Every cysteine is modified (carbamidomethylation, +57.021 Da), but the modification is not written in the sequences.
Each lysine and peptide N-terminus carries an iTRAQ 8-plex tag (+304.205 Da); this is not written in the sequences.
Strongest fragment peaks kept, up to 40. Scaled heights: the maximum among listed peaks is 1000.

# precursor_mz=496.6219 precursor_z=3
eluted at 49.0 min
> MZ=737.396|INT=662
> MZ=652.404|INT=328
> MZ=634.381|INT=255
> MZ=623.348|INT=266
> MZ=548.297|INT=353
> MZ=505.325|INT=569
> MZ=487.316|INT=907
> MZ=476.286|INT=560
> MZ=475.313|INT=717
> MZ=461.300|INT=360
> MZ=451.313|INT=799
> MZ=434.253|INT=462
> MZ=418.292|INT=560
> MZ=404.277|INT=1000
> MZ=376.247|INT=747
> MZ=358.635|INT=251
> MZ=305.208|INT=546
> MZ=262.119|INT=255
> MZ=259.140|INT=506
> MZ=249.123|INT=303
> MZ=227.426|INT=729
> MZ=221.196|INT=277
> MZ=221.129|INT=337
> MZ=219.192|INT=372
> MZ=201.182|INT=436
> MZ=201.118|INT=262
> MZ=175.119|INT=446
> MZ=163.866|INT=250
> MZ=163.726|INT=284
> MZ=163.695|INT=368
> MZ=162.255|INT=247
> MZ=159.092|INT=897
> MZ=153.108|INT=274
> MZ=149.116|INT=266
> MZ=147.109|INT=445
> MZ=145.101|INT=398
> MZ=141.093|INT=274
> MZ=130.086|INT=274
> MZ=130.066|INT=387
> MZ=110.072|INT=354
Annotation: 404.277: b1; 487.316: b2-H2O; 737.396: y6; 505.325: b2; 476.286: y4; 259.140: y2-NH3; 175.119: y1; 652.404: b3; 623.348: y5; 634.381: b3-H2O
Matches:
1. VTFVNFTVTR	firm
Molecular formula: C62[13C]7H110N17[15N]O18; Intensity explained: 31%; Backbone bonds with an ion: 7 of 9; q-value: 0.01; Neutral mass: 1486.844 Da; Stretches of unproven order: T7-T9

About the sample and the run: Source organism: Capra hircus. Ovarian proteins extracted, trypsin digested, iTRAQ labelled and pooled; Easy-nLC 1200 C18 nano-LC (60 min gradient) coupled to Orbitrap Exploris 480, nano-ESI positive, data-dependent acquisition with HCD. Experimental condition: strain: Anhui white goat; material: ovary; itraq mix: prepubertal and pubertal ovaries. Cleavage enzyme: trypsin.